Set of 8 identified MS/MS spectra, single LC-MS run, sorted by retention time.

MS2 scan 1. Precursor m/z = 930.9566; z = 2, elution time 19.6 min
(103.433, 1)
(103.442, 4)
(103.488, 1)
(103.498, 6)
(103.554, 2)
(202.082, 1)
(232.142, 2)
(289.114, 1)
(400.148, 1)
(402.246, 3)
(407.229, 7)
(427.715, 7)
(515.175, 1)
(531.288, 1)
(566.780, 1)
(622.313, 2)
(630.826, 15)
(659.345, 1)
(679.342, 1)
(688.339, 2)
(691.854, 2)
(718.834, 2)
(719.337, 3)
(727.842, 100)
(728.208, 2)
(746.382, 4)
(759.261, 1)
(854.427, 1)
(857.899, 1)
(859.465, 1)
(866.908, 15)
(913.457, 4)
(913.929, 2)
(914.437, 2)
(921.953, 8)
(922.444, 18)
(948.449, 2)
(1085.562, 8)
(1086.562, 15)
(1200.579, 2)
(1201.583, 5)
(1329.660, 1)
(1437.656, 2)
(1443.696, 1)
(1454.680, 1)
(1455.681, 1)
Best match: GWLEDRRPASNGDPYK, probability 90%
PTMs: none
Calculated mass: 1859.8915 Da
Precursor error: +3.9 ppm
Share of listed intensity explained: 63%
Species: Cellulophaga lytica
Residues whose order the peaks leave open: G1-E4, P8-D13, P14-Y15
Annotation:
727.842	b13^2
922.444	parent-NH3^2
630.826	y11^2
921.953	parent-H2O^2
407.229	y3
913.457	b7
719.337	b13-H2O^2 M+1
1437.656	b13-NH3
948.449	y9
718.834	b13-H2O^2
688.339	y12^2
622.313	y11-NH3^2
857.899	b15^2
1455.681	b13 M+1
1454.680	b13
Probably co-isolated: SNSENQDPELSQEGLGR, 2+, precursor 930.42. Ions: b2 202.082, y2 232.142, b3 289.114, y4 402.246, y5 531.288, y6 659.345, y7 746.382, y8 859.465, y10 1085.562, y11 1200.579

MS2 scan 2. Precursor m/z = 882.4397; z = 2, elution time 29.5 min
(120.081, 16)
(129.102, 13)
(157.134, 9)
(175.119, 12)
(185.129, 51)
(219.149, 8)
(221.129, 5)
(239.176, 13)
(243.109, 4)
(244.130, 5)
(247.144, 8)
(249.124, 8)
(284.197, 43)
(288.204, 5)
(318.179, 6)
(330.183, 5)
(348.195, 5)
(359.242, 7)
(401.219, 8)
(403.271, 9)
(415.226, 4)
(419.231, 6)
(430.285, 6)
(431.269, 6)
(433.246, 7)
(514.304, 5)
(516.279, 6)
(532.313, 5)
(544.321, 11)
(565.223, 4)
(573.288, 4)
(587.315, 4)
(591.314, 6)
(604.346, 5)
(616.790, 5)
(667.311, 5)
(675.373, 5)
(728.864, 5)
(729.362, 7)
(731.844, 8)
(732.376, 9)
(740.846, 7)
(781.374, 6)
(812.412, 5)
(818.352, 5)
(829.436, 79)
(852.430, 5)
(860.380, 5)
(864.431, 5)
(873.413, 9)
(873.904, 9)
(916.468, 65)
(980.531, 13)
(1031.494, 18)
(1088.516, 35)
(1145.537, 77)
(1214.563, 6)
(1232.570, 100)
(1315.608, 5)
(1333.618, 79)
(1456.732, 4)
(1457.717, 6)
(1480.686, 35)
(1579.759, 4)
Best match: IAVFTSGGDSPGMNAAIR, probability 99%
PTMs: none
Calculated mass: 1762.8672 Da
Precursor error: -1.3 ppm
Share of listed intensity explained: 82%
Species: Cellulophaga lytica
Residues whose order the peaks leave open: I1-A2, G12-M13, N14-A15
Annotation:
1232.570	y13
1333.618	y14
829.436	y8
1145.537	y12
916.468	y9
185.129	b2
284.197	b3
1088.516	y11
1480.686	y15
1031.494	y10
120.081	imm F
175.119	y1
544.321	y5
732.376	y7
157.134	a2
403.271	a4
731.844	y15-H2O^2
219.149	internal VF-CO
249.124	internal FT
247.144	internal VF
740.846	y15^2
359.242	y3
431.269	b4
318.179	internal AVF
781.374	y16-H2O^2
1214.563	y13-H2O
419.231	internal AVFT
514.304	b5-H2O
1315.608	y14-H2O
288.204	y2
667.311	y14^2
221.129	internal FT-CO
348.195	internal VFT
616.790	y13^2
532.313	b5
330.183	internal VFT-H2O
812.412	y8-NH3
1579.759	y16

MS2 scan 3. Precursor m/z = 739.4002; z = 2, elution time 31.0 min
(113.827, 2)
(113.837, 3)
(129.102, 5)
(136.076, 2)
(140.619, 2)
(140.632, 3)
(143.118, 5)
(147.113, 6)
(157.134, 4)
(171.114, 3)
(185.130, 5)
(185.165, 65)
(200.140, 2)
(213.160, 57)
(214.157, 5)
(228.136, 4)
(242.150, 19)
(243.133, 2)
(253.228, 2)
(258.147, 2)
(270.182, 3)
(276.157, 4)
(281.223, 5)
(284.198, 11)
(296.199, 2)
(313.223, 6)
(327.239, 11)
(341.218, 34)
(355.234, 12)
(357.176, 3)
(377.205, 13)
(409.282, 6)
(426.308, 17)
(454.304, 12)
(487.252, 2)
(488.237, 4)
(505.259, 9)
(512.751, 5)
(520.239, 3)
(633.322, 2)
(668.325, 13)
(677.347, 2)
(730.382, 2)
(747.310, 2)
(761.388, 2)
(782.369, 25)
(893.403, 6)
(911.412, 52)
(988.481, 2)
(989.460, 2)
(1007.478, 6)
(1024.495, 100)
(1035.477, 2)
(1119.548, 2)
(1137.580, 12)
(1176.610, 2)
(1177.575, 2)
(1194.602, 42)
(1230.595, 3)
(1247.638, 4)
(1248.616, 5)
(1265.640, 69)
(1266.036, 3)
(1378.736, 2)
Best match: VLAGILENYQTEK, probability 99%
PTMs: none
Calculated mass: 1476.7824 Da
Precursor error: +2.3 ppm
Share of listed intensity explained: 89%
Species: Cellulophaga lytica
Residues whose order the peaks leave open: V1-L2
Annotation:
1024.495	y8
1265.640	y11
185.165	a2
213.160	b2
911.412	y7
1194.602	y10
341.218	b4
782.369	y6
242.150	internal LAG
426.308	a5
377.205	y3
668.325	y5
355.234	internal LAGI
1137.580	y9
454.304	b5
284.198	b3
505.259	y4
1007.478	y8-NH3
313.223	a4
893.403	y7-H2O
147.113	y1
512.751	y8^2
185.130	internal LA
129.102	y1-H2O
1248.616	y11-NH3
143.118	internal GI-CO
488.237	y4-NH3
157.134	internal LA-CO
1247.638	y11-H2O
276.157	y2
357.176	internal LEN
520.239	internal LENY
171.114	internal GI
243.133	internal LE
487.252	y4-H2O
1177.575	y10-NH3
633.322	y11^2
258.147	y2-H2O
136.076	imm Y

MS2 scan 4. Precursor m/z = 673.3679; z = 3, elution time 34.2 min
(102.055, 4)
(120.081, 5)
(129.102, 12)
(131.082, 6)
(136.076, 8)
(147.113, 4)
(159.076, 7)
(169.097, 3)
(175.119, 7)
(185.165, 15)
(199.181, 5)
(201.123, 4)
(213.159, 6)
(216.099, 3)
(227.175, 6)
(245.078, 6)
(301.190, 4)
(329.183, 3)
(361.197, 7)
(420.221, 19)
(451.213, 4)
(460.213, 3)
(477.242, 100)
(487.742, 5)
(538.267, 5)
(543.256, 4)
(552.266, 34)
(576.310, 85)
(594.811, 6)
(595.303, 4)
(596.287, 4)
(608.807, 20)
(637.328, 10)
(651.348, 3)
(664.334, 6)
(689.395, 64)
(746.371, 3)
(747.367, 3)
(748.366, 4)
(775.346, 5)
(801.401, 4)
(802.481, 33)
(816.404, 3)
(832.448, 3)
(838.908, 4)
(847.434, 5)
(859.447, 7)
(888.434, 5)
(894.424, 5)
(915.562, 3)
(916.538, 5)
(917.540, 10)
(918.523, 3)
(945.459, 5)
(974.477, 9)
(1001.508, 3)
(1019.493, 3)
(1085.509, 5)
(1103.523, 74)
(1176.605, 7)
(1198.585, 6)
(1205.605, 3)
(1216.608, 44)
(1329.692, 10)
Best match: SAGLSKSDIDEIILVGGSTR, probability 99%
PTMs: none
Calculated mass: 2017.0691 Da
Precursor error: +6.3 ppm
Share of listed intensity explained: 78%
Species: Cellulophaga lytica
Residues whose order the peaks leave open: S1-A2, S5-D8, G17-T19
Annotation:
477.242	y5
576.310	y6
1103.523	b11
689.395	y7
1216.608	b12
552.266	b11^2
802.481	y8
608.807	b12^2
420.221	y4
185.165	internal LV-CO
1329.692	b13
974.477	b10
175.119	y1
859.447	b9
159.076	b2
213.159	internal LV
245.078	internal DE
227.175	internal II
131.082	a2
199.181	internal II-CO
1085.509	b11-H2O
487.742	b10^2
102.055	imm E
201.123	internal LS
543.256	b11-H2O^2
301.190	a4
216.099	b3
915.562	y9
746.371	b8
329.183	b4
460.213	y5-NH3

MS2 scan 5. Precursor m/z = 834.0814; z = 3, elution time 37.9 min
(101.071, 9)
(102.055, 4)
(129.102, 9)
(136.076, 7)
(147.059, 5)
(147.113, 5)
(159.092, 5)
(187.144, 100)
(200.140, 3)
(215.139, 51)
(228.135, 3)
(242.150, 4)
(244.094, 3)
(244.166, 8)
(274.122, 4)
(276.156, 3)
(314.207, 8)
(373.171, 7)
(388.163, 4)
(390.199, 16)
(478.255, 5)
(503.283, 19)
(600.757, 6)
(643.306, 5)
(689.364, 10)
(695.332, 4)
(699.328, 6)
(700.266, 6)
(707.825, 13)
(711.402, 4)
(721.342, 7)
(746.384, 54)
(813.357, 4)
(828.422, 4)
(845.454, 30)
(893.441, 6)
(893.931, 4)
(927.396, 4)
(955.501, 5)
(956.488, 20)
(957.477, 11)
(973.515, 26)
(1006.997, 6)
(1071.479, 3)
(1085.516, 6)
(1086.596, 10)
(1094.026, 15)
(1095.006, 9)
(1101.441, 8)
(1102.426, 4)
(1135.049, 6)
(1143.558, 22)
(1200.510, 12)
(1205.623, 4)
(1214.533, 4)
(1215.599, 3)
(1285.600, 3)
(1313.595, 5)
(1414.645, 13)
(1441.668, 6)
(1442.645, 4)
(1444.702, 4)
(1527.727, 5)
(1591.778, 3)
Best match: TIVC[+71.0371]NIGHFDNEIQVGWLNEK, probability 90%
Species: Cellulophaga lytica
Annotation:
187.144	a2
746.384	y6
215.139	b2
845.454	y7
973.515	y8
1143.558	y19^2
956.488	y8-NH3
503.283	y4
390.199	y3
1094.026	y18^2
1414.645	b12
707.825	b12^2
689.364	y5
1086.596	y9
129.102	y1-H2O
101.071	imm Q
314.207	b3
373.171	y3-NH3
1085.516	y18-NH3^2
1006.997	y17^2
893.441	y15^2
1135.049	y19-NH3^2
643.306	b11^2
478.255	y8-H2O^2
1527.727	b13
955.501	y8-H2O
147.113	y1
159.092	imm W
242.150	internal IQ
388.163	internal VC[+71.0371]N
274.122	internal VC[+71.0371]
1444.702	y12
102.055	imm E
200.140	internal NI-CO
228.135	internal NI
1591.778	y13
1285.600	b11
276.156	y2
244.094	internal NE

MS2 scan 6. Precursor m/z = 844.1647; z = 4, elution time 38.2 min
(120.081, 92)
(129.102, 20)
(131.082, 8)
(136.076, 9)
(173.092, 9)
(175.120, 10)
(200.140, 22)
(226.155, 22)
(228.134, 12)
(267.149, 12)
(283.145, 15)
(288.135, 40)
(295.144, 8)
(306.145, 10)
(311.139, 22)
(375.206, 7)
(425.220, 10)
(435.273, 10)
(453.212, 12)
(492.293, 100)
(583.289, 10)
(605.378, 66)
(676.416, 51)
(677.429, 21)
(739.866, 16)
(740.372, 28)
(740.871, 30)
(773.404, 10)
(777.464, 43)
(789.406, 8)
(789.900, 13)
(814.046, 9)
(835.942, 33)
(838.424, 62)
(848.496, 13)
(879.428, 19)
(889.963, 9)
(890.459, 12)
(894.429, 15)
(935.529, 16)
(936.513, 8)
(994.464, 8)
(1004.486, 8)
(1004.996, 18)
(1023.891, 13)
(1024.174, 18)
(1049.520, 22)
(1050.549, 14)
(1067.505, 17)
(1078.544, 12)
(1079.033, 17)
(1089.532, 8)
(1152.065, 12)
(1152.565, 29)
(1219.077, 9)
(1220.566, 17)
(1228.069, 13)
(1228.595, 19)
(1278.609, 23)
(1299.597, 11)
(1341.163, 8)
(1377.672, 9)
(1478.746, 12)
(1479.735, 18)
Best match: GTFFIEPKPMEPMKHQYDFDSATAIGFLR, probability 90%
PTMs: none
Calculated mass: 3372.6311 Da
Precursor error: -0.4 ppm
Share of listed intensity explained: 41%
Species: Cellulophaga lytica
Residues whose order the peaks leave open: G1-F3, I5-F19, F27-L28
Annotation:
492.293	y4
120.081	imm F
605.378	y5
676.416	y6
777.464	y7
288.135	b3-H2O
935.529	y9
1050.549	y10
848.496	y8
453.212	b4
435.273	y3
425.220	a4
583.289	internal PKPME
306.145	b3
175.120	y1
1219.077	y21-NH3^2
136.076	imm Y
131.082	a2

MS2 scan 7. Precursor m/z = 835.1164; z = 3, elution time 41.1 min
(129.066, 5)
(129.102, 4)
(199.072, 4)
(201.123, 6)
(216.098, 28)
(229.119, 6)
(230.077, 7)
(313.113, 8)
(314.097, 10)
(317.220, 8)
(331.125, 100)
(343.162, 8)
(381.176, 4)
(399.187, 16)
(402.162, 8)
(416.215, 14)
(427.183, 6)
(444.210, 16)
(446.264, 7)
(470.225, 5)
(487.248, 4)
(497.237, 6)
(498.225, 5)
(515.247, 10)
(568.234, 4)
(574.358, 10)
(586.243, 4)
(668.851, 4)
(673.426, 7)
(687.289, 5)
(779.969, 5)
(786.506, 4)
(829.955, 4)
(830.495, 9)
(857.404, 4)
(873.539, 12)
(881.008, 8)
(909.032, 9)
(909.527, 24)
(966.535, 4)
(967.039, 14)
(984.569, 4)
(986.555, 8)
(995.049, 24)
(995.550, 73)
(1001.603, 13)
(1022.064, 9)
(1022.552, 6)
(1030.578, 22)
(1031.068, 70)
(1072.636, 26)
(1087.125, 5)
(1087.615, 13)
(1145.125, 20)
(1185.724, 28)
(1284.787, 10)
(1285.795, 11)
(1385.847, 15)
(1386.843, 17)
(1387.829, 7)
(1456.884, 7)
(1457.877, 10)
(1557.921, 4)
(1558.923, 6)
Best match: TNDLAGDGTTTATVLAQSIVKEGLK, probability 99%
PTMs: none
Calculated mass: 2502.3177 Da
Precursor error: +3.9 ppm
Share of listed intensity explained: 62%
Species: Cellulophaga lytica
Residues whose order the peaks leave open: T1-N2, G8-T10, G23-K25
Annotation:
331.125	b3
1185.724	y11
216.098	b2
1072.636	y10
995.049	y20^2
1030.578	y21^2
1386.843	y13 M+1
444.210	b4
1385.847	y13
416.215	a4
1001.603	y9
873.539	y8
1285.795	y12 M+1
574.358	y5
314.097	b3-NH3
1284.787	y12
1457.877	y14 M+1
515.247	b5
1022.064	y21-NH3^2
909.032	y18^2
313.113	b3-H2O
317.220	y3
343.162	internal NDL
673.426	y6
230.077	internal ND
446.264	y4
1456.884	y14
427.183	b4-NH3
201.123	internal TV
497.237	b5-H2O
229.119	internal DL
1558.923	y15 M+1
129.066	internal AG
498.225	b5-NH3
1087.125	y22^2
687.289	b7
199.072	b2-NH3
129.102	y1-H2O
1557.921	y15
984.569	y9-NH3
966.535	y19^2
786.506	y7

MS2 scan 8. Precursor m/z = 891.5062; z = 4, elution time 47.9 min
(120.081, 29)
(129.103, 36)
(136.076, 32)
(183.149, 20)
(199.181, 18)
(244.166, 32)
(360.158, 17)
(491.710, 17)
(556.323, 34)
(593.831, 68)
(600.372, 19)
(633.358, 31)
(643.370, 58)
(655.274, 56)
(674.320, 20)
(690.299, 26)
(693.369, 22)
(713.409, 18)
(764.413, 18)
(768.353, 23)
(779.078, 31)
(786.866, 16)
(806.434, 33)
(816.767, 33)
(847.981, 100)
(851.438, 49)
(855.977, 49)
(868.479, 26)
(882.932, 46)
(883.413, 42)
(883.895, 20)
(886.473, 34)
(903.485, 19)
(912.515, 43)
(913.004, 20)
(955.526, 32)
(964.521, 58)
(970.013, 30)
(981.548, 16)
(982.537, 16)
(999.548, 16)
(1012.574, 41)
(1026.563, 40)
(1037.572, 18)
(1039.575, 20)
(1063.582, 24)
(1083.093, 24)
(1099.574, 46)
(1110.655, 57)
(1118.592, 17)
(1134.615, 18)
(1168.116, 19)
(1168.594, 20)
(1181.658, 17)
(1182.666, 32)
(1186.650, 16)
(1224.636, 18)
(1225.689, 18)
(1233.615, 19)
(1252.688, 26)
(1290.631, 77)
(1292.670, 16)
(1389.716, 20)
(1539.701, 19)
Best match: VGLAAALLHNPEVLILDEPTTGLDPNQLLEIRK, probability 90%
PTMs: none
Calculated mass: 3561.9770 Da
Precursor error: +5.2 ppm
Share of listed intensity explained: 28%
Species: Cellulophaga lytica
Residues whose order the peaks leave open: V1-N10, P11-E12, P19-L23, P25-K33
Annotation:
847.981	y15^2
593.831	b12^2
643.370	b13^2
1110.655	y9
912.515	y16^2
1026.563	y18^2
129.103	a2
970.013	y17^2
868.479	y23^3
1083.093	y19^2
903.485	y16-H2O^2
1225.689	y10
1186.650	b12
Probably co-isolated: LIIHDSIYDKVKDAVISAYNQLR, 3+, precursor 892.15. Ions: y5 693.369, y7 851.438, b8 955.526, y8 964.521, y9 1063.582

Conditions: The study's record names Cellulophaga lytica and Pseudosulfitobacter pseudonitzschiae. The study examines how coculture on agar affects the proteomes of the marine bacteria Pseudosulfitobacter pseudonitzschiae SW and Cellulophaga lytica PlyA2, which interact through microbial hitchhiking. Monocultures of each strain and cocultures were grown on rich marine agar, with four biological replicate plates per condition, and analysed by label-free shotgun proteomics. Cells harvested from RMAR agar plates, lysed in SDS/DTT buffer by sonication, digested using protein aggregation capture on microparticles; nano-LC (nLC1000) Orbitrap Exploris 480 data-dependent MS/MS, label-free quantification with MaxQuant. Conditions of this sample: material: cells from agar colonies; medium: RMAR agar (1.2% agar). Enzyme used for proteolysis: trypsin. Measured on Orbitrap Exploris 480 (HCD).